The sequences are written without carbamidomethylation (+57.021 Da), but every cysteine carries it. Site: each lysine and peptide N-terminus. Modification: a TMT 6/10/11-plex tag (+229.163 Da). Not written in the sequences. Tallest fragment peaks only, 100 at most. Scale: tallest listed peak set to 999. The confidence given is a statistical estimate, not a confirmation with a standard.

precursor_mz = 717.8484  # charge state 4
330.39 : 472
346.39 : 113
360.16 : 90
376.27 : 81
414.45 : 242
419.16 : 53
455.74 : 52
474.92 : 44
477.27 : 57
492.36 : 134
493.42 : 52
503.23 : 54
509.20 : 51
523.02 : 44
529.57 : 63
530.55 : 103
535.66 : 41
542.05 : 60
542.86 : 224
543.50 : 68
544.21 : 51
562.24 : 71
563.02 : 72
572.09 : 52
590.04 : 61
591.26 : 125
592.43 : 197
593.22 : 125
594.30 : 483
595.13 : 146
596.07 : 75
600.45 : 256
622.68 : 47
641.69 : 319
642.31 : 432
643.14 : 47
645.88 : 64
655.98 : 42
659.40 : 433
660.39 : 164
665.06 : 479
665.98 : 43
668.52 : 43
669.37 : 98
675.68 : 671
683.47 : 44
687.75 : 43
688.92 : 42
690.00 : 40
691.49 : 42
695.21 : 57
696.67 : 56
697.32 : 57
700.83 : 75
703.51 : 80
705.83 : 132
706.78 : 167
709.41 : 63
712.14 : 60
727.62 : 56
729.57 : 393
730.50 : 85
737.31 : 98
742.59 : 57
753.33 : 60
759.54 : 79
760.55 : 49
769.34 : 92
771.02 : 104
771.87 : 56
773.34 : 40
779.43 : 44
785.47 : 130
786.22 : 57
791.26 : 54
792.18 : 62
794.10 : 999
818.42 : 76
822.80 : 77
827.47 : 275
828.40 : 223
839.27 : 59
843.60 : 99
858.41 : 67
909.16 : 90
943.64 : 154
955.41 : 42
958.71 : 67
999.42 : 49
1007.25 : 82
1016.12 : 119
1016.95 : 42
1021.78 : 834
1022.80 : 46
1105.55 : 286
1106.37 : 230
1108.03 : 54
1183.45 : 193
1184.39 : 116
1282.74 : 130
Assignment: SYNPFDDDVEEEDTRPAPWK (prob. 0.99)
Modified residues: only the fixed ones
Molecular formula: C122[13C]8H188N28[15N]2O43
Monoisotopic mass: 2867.3656 Da
Precursor mass error: -0.4 ppm
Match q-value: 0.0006
Protein: Synaptosomal-associated protein 29 (Snap29, Q9ERB0)
Taxon: Mus musculus
Observed mass: 2867.364 Da
Matched peaks: y3++ (330.39) | b4++ (346.39) | y1+ (376.27) | y5++ (414.45) | y6++ (492.36) | y7++ (542.86) | y2+ (562.24) | b8++ (592.43) | b3+ (594.30) | b3+ isotope (595.13) | y8++ (600.45) | y3+ (659.40) | y3+ isotope (660.39) | y9++ (665.06) | b4+ (691.49) | b10++ (706.78) | y10++ (729.57) | b11++ (771.02) | y11++ (794.10) | y5+ (827.47) | y12++ (843.60) | b14++ (943.64) | y15++ (1016.12) | b15++ (1021.78) | b17++ (1105.55) | b8+ (1183.45) | b8+ isotope (1184.39) | b9+ (1282.74)

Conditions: Organisms in this study: Homo sapiens and Mus musculus. Recorded for this sample: material: sorted blood reticulocytes; method: TMT multiplexed, SPS-MS3 with FAIMS; fraction: BPRP fraction 12. Cleavage enzyme: trypsin. Fragmented using CID. Expect fragment mass errors of up to 0.5 m/z.